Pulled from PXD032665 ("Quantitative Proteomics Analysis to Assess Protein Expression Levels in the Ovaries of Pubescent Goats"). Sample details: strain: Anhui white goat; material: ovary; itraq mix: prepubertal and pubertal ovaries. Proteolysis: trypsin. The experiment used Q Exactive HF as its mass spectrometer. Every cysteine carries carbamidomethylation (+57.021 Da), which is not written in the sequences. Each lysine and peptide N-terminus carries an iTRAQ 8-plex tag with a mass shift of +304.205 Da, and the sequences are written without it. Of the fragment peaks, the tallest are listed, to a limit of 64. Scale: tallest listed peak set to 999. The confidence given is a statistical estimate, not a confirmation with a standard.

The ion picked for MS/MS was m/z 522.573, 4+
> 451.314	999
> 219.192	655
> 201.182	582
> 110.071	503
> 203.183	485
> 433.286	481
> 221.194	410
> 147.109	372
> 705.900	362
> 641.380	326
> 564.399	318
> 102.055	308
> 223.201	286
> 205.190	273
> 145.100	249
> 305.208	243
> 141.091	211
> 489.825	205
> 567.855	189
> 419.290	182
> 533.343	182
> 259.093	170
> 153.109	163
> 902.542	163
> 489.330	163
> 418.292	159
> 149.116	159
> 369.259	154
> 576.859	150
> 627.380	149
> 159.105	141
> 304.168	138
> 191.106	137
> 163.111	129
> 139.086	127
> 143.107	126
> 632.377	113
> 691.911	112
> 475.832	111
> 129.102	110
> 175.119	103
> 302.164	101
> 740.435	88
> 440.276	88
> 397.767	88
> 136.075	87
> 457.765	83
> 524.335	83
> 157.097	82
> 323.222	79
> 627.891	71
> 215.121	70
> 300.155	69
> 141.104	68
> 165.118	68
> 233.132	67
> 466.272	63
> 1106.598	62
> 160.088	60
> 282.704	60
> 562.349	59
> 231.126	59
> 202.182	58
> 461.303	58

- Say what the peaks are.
  451.314: y(1) +K | 564.399: y(2) +I | 282.704: y(2)^2+ | 369.259: b(1)^2+ +K | 397.767: b(2)^2+ +G | 433.286: b(3)^2+ +A | 489.825: b(4)^2+ +I | 533.343: b(5)^2+ +S | 576.859: b(6)^2+ +S | 641.380: b(7)^2+ +E | 705.900: b(8)^2+ +E | 524.335: b(5)-18^2+ | 567.855: b(6)-18^2+ | 632.377: b(7)-18^2+ | 102.055: E immonium | 305.208: cleaved tag

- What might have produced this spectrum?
  KGAISSEEIIK 0.99

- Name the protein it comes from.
  Mediator of RNA polymerase II transcription subunit 4 (MED4, A0A8C2SDJ4), residues 137 to 147.

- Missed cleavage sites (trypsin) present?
  No cut occurred after K1, so the count is 1.